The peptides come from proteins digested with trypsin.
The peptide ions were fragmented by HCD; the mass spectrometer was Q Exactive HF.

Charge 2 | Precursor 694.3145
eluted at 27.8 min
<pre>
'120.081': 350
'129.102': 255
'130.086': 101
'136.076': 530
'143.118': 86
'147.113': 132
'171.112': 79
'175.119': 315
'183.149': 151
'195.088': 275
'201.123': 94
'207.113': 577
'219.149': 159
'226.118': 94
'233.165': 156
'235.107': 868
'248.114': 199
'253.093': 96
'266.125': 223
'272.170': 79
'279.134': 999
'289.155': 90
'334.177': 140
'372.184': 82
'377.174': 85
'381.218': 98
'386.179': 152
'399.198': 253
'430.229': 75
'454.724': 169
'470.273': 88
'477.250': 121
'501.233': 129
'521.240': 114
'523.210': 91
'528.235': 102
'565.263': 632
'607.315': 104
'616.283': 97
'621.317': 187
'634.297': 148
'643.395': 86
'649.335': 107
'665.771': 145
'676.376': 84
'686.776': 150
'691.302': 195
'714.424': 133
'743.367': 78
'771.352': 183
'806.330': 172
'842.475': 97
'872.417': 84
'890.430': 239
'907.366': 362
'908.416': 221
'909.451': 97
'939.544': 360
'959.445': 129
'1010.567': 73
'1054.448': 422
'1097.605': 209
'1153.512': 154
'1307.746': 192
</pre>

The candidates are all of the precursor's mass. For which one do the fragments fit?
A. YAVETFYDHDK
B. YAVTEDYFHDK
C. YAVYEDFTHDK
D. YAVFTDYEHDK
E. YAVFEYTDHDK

D, which is YAVFTDYEHDK. Matching the b and y ions to the spectrum gives 6 for A, 6 for B, 6 for C, 10 for D and 7 for E.

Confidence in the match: 99%
Explained peaks:
imm F: 120.081
y1-H2O: 129.102
y1-NH3: 130.086
imm Y: 136.076
y1: 147.113
a2: 207.113
b2: 235.107
b3: 334.177
y3: 399.198
y4: 528.235
y5: 691.302
y6: 806.330
y7: 907.366
y8: 1054.448
y9: 1153.512